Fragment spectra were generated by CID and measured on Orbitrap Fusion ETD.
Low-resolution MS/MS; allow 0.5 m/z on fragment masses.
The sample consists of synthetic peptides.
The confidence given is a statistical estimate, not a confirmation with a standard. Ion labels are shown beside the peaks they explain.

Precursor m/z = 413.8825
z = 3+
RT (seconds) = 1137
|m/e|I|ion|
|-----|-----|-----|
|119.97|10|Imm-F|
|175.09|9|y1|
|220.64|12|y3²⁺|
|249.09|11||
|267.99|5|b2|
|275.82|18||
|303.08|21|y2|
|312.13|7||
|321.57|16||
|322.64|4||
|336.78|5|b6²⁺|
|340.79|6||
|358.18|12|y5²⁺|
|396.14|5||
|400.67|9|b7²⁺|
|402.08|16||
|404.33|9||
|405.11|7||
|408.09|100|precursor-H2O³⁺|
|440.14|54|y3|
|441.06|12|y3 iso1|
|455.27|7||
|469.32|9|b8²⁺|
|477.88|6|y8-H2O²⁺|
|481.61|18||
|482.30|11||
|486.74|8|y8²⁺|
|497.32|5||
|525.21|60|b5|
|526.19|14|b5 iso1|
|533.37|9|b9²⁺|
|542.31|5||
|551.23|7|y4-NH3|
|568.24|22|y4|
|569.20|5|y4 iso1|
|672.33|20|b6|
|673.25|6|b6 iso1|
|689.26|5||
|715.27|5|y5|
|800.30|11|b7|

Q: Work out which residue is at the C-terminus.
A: Residue: arginine (R).

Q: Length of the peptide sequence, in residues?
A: 10 amino acid residues.

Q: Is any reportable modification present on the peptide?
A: Yes, as follows: cyclisation to pyroglutamate on the N-terminus.

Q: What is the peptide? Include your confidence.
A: [Gln->pyro-Glu]-QRSGLFQHQR
Match confidence: very strong

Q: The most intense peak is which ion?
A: mz=408.09; ion=precursor-H2O³⁺; description=the whole peptide after loss of water

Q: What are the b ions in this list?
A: b2, b5, b6, b7, b8 and b9.

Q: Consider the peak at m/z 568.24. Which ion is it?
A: The peak at m/z 568.24 is y4: the last 4 residues (QHQR), charge 1+.